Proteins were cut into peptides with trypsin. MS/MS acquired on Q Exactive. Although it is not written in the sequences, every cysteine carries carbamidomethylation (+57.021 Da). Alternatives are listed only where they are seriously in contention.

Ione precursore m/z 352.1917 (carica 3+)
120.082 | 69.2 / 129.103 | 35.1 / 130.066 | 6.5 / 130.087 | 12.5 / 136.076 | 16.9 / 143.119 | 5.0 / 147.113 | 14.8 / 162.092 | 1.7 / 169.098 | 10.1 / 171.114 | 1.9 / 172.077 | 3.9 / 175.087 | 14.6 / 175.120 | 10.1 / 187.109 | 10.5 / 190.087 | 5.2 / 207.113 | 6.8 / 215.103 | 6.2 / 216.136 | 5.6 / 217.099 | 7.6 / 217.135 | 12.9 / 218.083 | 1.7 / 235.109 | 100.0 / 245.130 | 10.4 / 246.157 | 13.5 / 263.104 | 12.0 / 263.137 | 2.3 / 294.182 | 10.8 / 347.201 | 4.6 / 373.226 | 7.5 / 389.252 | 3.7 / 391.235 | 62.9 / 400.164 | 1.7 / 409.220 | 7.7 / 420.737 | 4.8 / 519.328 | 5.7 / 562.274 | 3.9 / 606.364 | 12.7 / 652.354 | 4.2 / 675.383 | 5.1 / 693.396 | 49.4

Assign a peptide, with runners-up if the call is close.
VDFSSKPFK
P(correct): 0.99

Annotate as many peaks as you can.
| m/z | ion |
|---|---|
| 120.082 | imm. F |
| 129.103 | y1-H2O |
| 130.087 | y1-NH3 |
| 147.113 | y1 |
| 187.109 | a2 |
| 207.113 | internal FS-CO |
| 215.103 | b2 |
| 216.136 | internal SK |
| 217.099 | internal FS-H2O |
| 217.135 | internal PF-CO |
| 235.109 | internal FS |
| 245.130 | internal PF |
| 263.104 | internal DF |
| 294.182 | y2 |
| 347.201 | y6++ |
| 373.226 | y3-H2O |
| 391.235 | y3 |
| 420.737 | y7++ |
| 519.328 | y4 |
| 606.364 | y5 |
| 675.383 | y6-H2O |
| 693.396 | y6 |

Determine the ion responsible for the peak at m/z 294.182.
m/z 294.182 is due to y2, that is, the last 2 residues (FK), charge 1+.

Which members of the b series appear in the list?
b2.